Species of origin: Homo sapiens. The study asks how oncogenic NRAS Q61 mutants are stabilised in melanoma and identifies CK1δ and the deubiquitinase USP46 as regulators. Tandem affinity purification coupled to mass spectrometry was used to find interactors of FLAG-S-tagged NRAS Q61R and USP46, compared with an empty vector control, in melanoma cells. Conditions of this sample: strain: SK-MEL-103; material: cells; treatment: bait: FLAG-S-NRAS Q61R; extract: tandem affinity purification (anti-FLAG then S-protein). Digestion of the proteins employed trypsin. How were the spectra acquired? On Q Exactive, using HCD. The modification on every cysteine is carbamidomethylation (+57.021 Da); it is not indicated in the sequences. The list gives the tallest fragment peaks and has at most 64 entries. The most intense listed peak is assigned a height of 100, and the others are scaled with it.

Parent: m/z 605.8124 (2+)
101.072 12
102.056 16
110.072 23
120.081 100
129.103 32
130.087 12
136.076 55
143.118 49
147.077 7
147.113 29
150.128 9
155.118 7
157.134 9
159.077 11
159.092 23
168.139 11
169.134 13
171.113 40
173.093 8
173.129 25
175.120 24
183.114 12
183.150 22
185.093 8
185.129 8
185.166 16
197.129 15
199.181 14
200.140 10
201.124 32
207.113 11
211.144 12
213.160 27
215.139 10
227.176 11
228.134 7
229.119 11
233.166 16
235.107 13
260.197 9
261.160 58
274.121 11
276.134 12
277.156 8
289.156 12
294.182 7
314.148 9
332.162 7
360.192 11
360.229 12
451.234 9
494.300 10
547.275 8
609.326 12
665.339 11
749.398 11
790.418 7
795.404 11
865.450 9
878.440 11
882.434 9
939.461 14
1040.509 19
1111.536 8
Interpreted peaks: 120.081 immonium F, 129.103 y1-H2O, 130.087 y1-NH3, 143.118 a2, 147.113 y1, 159.092 immonium W, 171.113 b2, 260.197 y2, 494.300 y4, 547.275 y10-H2O^2, 609.326 y5, 795.404 y6, 882.434 y7, 939.461 y8, 1040.509 y9, 1111.536 y10
Top candidate: VATGSWDSFLK, probability 99%
Mods: none; Formula: C56H83N13O17; Calculated mass: 1209.6030 Da; Error: +6.0 ppm; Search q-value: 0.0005; Observed mass: 1209.610 Da